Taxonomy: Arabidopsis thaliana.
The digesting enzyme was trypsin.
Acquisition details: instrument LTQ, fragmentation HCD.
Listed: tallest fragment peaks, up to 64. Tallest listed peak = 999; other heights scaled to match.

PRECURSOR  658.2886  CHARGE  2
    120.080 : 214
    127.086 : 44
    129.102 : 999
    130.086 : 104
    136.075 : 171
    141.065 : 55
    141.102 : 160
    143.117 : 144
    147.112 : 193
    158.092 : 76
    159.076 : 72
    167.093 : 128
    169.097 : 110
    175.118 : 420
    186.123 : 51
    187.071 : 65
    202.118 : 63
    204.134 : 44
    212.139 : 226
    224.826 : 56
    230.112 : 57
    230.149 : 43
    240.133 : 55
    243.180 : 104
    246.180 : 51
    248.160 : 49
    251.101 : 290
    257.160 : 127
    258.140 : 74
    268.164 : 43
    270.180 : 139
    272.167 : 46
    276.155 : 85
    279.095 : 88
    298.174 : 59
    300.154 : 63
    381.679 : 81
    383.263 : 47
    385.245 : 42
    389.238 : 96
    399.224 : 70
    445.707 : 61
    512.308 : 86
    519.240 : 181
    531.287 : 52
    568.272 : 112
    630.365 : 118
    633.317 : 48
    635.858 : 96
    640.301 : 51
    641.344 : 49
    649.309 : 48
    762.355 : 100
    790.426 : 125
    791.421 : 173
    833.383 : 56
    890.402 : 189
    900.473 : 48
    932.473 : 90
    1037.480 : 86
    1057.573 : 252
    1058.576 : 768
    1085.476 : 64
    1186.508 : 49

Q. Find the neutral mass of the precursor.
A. It comes to 1314.563 Da, via (m/z − 1.00728) × 2.

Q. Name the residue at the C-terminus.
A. The residue is arginine (R).

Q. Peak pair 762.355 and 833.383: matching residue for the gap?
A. The two peaks differ by 71.028; this matches alanine (A), residue mass 71.037.

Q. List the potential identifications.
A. DYFGAH(+57.02)TYER [fairly confident, 90%]

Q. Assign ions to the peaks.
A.
| m/z | ion |
|---|---|
| 175.118 | y1 |
| 251.101 | a2 |
| 120.080 | imm. F |
| 890.402 | y7 |
| 519.240 | y8^2 |
| 136.075 | imm. Y |
| 568.272 | y4 |
| 762.355 | y5 |
| 279.095 | b2 |
| 1037.480 | y8 |
| 381.679 | y5^2 |
| 158.092 | y1-NH3 |
| 445.707 | y7^2 |
| 833.383 | y6 |